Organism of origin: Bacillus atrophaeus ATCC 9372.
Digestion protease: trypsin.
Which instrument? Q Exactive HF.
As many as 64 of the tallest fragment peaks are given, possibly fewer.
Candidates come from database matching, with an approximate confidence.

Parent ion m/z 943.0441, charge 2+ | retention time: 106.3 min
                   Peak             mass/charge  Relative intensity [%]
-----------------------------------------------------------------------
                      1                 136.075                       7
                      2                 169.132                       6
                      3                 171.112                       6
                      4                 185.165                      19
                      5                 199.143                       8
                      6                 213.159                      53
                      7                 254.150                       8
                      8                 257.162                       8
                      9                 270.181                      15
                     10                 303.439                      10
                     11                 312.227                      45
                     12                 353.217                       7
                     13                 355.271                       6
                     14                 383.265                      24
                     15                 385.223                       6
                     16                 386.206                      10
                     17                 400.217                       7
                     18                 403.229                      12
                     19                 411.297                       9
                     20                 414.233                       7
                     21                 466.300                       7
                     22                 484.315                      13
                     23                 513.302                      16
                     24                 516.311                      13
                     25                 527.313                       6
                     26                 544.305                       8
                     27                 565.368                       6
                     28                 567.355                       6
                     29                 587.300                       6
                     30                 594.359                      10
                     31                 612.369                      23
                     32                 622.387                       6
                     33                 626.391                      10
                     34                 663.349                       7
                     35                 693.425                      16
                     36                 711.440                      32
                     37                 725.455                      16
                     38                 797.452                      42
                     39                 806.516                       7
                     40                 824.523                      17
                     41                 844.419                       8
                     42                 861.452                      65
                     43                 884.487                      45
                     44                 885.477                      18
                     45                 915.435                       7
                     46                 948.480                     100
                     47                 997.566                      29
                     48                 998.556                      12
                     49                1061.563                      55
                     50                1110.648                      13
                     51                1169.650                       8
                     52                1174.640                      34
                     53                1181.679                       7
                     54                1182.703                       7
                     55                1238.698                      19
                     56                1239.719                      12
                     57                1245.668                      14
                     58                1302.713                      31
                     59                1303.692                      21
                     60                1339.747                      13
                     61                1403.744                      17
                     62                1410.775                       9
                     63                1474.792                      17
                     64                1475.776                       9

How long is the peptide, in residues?
It contains 18 residues.

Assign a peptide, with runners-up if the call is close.
VLVVATGALLSPTM[Oxidation]IQQK, probability 99%

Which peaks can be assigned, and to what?
- int(VA), 171.11
- a2, 185.17
- int(VV), 199.14
- b2, 213.16
- y2-H2O, 257.16
- int(VVA), 270.18
- b3, 312.23
- int(LVVA), 383.27
- y3-NH3, 386.21
- y3, 403.23
- b4, 411.30
- y4, 516.31
- b6-H2O, 565.37
- b7-H2O, 622.39
- y5, 663.35
- b8-H2O, 693.43
- b8, 711.44
- y7-CH4SO, 797.45
- b9-H2O, 806.52
- b9, 824.52
- y7-NH3, 844.42
- y7, 861.45
- y8-CH4SO, 884.49
- y8, 948.48
- y9-CH4SO, 997.57
- y9, 1061.56
- y10-CH4SO, 1110.65
- y10, 1174.64
- y11, 1245.67
- y12, 1302.71
- y13, 1403.74
- y14, 1474.79

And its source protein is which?
Stage V sporulation protein AD (BATR1942_09985, A0ABM5LYG5), residues 302 to 319.

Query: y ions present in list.
y3, y4, y5, y7, y8, y9, y10, y11, y12, y13 and y14.